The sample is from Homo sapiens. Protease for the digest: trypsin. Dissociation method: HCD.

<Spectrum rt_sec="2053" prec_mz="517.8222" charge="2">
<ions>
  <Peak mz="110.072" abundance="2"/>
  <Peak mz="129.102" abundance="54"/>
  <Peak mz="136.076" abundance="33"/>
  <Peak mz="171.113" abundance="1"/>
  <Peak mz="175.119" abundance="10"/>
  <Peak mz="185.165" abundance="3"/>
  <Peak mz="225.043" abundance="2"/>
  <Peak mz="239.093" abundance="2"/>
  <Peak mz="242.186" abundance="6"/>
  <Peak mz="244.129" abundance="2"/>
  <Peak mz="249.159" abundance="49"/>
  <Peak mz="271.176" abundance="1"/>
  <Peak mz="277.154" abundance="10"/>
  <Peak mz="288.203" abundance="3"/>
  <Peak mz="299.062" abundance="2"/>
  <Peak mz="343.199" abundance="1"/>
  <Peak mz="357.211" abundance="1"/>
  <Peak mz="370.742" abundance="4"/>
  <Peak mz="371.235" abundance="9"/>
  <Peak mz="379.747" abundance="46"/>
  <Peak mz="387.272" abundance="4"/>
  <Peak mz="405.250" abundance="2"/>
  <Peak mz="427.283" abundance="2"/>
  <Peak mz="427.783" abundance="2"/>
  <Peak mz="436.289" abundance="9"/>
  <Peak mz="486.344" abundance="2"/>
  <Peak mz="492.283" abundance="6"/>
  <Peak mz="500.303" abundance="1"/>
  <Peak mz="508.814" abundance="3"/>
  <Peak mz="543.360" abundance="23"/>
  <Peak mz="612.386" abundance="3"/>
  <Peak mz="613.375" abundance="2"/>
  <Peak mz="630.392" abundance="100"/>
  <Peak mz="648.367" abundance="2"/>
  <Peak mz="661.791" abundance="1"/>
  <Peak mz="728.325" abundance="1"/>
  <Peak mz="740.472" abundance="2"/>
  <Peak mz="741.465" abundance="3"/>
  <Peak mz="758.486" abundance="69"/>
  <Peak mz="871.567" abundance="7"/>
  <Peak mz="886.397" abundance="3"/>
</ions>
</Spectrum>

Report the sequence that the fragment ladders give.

The precursor at m/z 517.8222, charge 2+, has a neutral mass of 1033.630 Da.

y ladder as read from the C-terminus, with water plus a proton (19.018) as the base:
y1 175.119: +156.101 = R
y2 288.203: +113.084 = L/I
y3 387.272: +99.069 = V
y4 486.344: +99.072 = V
y5 543.360: +57.016 = G
y6 630.392: +87.032 = S
y7 758.486: +128.094 = K
y8 871.567: +113.081 = L/I
Last y ion to whole peptide (MH+): 163.07 = Y

b series, read from the N-terminus, starting from a proton (1.007):
b2 277.154: +276.147 = tentatively L/I + Y, order unknown
b3 405.250: +128.096 = K
b4 492.283: +87.033 = S
b? 648.367: +156.084 = tentatively R, or G + V, order unknown
From the final b ion to the full peptide (MH+, water subtracted): 368.26 = a stretch that the mass alone does not identify

For the matched peptide, YLKSGVVLR, the calculated mass is 1033.628 Da. Telling L from I takes more than these masses.

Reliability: confident, 99%
Explained peaks: 630.39 is y6; 758.49 is y7; 249.16 is a2; 379.75 is y7^2; 136.08 is immonium Y; 543.36 is y5; 175.12 is y1; 277.15 is b2; 436.29 is y8^2; 371.24 is y7-17^2; 871.57 is y8; 242.19 is int LK; 492.28 is b4; 370.74 is y7-18^2; 387.27 is y3; 741.47 is y7-17; 612.39 is y6-18; 508.81 is parent-18^2; 288.20 is y2; 486.34 is y4; 405.25 is b3; 244.13 is int SGV; 740.47 is y7-18; 648.37 is b6; 427.28 is y8-18^2; 271.18 is y2-17; 343.20 is int SGVV